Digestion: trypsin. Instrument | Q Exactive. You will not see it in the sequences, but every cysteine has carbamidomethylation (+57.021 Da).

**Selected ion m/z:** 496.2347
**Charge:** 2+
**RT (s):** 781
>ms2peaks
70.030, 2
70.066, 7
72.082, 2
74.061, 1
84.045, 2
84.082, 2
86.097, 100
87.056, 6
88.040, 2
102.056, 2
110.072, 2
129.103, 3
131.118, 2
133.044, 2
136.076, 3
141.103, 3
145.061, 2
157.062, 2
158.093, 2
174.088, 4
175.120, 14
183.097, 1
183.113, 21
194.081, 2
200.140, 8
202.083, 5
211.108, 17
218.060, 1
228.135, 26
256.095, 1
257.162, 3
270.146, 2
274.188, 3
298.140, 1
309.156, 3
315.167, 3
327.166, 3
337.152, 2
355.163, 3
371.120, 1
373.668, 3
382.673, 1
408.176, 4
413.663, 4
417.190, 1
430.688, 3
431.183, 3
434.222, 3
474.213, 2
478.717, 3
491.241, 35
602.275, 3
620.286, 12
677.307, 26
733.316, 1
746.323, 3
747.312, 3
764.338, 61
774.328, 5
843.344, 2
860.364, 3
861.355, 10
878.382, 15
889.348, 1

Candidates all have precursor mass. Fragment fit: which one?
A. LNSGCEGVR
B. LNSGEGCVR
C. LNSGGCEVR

It's B: LNSGEGCVR. Match counts for b and y ions: 9 for A, 11 for B and 9 for C.

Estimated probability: 0.99
Ions assigned:
Imm-L/I: 86.097
y7: 764.338
y4: 491.241
y6: 677.307
b2: 228.135
b2-NH3: 211.108
y8: 878.382
y1: 175.120
y5: 620.286
y8-NH3: 861.355
a2: 200.140
Imm-N: 87.056
int. NS: 202.083
int. NS-CO: 174.088
y8-NH3²⁺: 431.183
y8-H2O²⁺: 430.688
b4-NH3: 355.163
b3: 315.167
y7-H2O: 746.323
y2: 274.188
y5-H2O: 602.275
y3: 434.222
y7-H2O²⁺: 373.668
y2-NH3: 257.162
y7-NH3: 747.312
y8-H2O: 860.364
Imm-V: 72.082
Imm-E: 102.056
int. SG: 145.061
y4-NH3: 474.213
y1-NH3: 158.093
Imm-E-H2O: 84.045
Imm-C(cam): 133.044
int. GC: 218.060
y3-NH3: 417.190
b3-NH3: 298.140
y7²⁺: 382.673